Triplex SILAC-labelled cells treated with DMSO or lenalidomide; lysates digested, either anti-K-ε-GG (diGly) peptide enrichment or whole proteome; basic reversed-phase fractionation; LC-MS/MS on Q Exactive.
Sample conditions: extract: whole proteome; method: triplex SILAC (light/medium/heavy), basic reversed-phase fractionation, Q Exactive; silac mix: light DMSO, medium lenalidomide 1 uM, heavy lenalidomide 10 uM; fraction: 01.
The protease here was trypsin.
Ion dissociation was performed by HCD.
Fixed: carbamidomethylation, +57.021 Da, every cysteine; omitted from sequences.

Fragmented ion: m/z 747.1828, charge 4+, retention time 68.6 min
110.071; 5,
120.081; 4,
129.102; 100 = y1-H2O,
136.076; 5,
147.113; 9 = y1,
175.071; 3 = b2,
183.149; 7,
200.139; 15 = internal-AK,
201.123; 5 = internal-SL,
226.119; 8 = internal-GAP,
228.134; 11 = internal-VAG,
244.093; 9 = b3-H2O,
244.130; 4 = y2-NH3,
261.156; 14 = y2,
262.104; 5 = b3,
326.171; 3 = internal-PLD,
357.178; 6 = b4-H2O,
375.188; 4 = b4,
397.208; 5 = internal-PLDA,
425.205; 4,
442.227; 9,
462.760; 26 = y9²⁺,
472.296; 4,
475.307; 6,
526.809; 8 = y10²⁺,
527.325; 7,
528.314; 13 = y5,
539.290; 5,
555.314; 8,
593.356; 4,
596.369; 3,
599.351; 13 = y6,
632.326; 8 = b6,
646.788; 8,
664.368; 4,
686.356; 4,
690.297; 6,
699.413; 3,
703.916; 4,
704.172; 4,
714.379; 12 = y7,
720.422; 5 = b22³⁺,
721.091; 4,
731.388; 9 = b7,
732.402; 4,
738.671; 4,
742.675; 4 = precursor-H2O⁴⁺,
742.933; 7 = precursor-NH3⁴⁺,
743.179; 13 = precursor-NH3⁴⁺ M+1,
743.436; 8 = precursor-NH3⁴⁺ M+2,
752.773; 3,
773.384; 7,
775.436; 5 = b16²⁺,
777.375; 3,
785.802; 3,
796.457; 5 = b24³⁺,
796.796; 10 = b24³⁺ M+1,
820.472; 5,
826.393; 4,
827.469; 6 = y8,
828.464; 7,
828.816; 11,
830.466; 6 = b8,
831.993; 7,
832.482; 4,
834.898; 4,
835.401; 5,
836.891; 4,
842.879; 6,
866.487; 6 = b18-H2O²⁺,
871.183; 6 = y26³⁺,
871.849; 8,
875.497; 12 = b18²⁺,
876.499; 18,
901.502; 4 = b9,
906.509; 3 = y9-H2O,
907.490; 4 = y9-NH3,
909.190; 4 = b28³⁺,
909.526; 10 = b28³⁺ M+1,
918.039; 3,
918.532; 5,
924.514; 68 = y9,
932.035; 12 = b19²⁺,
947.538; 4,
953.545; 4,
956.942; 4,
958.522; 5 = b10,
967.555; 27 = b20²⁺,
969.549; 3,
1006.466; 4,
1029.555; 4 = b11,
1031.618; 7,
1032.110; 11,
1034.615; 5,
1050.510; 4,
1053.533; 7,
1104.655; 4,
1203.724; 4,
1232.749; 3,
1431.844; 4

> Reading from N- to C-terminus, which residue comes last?
Lysine, written K.

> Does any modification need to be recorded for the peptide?
No reportable modification.

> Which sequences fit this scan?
{"SSSLKEVVAGAPRPGLLSLAKPLDAPAVNK": "99%"}

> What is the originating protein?
Protein Wiz (WIZ, O95785), residues 935 to 964.